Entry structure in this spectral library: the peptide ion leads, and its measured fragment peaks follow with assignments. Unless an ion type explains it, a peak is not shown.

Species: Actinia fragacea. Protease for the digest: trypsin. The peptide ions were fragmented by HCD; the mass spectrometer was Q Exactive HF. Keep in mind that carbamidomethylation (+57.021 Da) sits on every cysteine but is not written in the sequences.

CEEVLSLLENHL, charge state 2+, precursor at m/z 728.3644
102.056 22 E immonium
110.072 17 H immonium
133.043 35 a_1
262.086 46 a_2
269.161 30 y_2
290.081 79 b_2
383.203 19 y_3
401.112 20 b_3-H2O
419.124 100 b_3
512.246 25 y_4
518.193 25 b_4
625.331 29 y_5
738.411 15 y_6
825.452 35 y_7
938.530 55 y_8
1037.593 15 y_9
1166.636 18 y_10
Confidence: 99%

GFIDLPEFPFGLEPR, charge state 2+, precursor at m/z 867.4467
120.081 8 F immonium
175.119 1 y_1
177.102 10 a_2
199.107 2 PE-CO internal
201.123 2 ID-CO internal
205.096 15 b_2
227.102 5 PE internal
229.117 6 ID internal
255.144 1 y_2-NH3
272.171 15 y_2
318.180 9 b_3
374.170 3 PEF internal
376.185 2 FID internal
401.212 2 y_3
405.211 5 a_4
433.207 24 b_4
518.294 5 a_5
544.272 2 PFGLE internal
546.289 4 b_5
594.802 4 y_10++
651.346 1 y_11++
815.437 23 y_7
962.505 12 y_8
1091.545 6 y_9
1188.600 100 y_10
1301.681 6 y_11
1416.712 10 y_12
Confidence: 99%

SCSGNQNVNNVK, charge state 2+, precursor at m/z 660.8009
129.102 16 y_1-H2O
130.086 11 y_1-NH3
133.043 8 C(cam) immonium
147.112 31 y_1
220.074 38 a_2
229.092 7 NN internal
241.092 7 SGN-H2O internal
243.108 5 NQ internal
246.181 19 y_2
248.069 83 b_2
259.103 4 SGN internal
328.160 13 NVN internal
335.100 12 b_3
343.195 5 y_3-NH3
360.223 26 y_3
374.112 6 b_4-H2O
387.161 4 SGNQ internal
442.203 4 NVNN internal
457.240 14 y_4-NH3
474.266 62 y_4
489.138 6 b_5-NH3
506.165 9 b_5
528.262 6 y_10-H2O++
573.333 29 y_5
617.195 8 b_6-NH3
634.222 7 b_6
670.349 7 y_6-NH3
687.376 40 y_6
798.410 20 y_7-NH3
815.434 27 y_7
830.301 4 b_8-NH3
847.332 6 b_8
912.446 6 y_8-NH3
929.477 18 y_8
969.473 13 y_9-NH3
986.499 39 y_9
1056.506 23 y_10-NH3
1073.531 100 y_10
Confidence: 99%

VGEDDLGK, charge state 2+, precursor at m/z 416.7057
102.055 10 E immonium
129.102 50 a_2
130.086 18 y_1-NH3
147.112 27 y_1
157.097 22 b_2
186.123 9 y_2-H2O
187.107 6 y_2-NH3
204.134 27 y_2
258.145 11 a_3
317.219 22 y_3
432.244 14 y_4
547.271 17 y_5
676.311 15 y_6
715.322 6 y_7-H2O
733.333 100 y_7
Confidence: 99%

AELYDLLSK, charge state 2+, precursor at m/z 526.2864
102.055 42 E immonium
129.102 15 y_1-H2O
136.075 32 Y immonium
147.112 16 y_1
173.091 100 a_2
201.086 97 b_2
201.123 23 LS internal
216.134 9 y_2-H2O
229.118 16 DL internal
234.144 44 y_2
249.159 23 LY-CO internal
277.153 11 LY internal
314.169 17 b_3
347.227 23 y_3
392.180 64 LYD internal
460.311 23 y_4
505.264 12 LYDL internal
575.338 40 y_5
738.399 73 y_6
851.483 66 y_7
Confidence: 99%